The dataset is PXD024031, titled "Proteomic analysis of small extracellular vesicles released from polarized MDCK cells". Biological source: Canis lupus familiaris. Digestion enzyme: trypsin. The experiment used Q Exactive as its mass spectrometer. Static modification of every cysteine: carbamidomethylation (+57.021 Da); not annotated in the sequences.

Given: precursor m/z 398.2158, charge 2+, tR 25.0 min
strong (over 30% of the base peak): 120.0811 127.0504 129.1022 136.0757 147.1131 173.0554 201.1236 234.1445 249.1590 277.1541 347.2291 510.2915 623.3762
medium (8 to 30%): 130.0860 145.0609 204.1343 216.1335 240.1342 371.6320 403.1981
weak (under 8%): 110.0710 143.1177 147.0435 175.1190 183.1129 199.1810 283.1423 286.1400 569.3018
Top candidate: GDLYLSK
Conf.: 0.99
PTMs: none; Calculated mass: 794.4174 Da; Error: -0.5 ppm; Explained intensity: 76%; Bond coverage: 5 of 6; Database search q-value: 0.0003; From protein: Serpin B6 (SERPINB6, A0A8C0T7M8); Residues: 329-335; Protein's organism: Canis lupus
Marked peaks: 129.1022 is y1-18, 130.0860 is y1-17, 136.0757 is imm. Y, 145.0609 is a2, 147.1131 is y1, 173.0554 is b2, 183.1129 is LS-18 internal, 201.1236 is LS internal, 216.1335 is y2-18, 234.1445 is y2, 249.1590 is LY-28 internal, 277.1541 is LY internal, 286.1400 is b3, 347.2291 is y3, 510.2915 is y4, 623.3762 is y5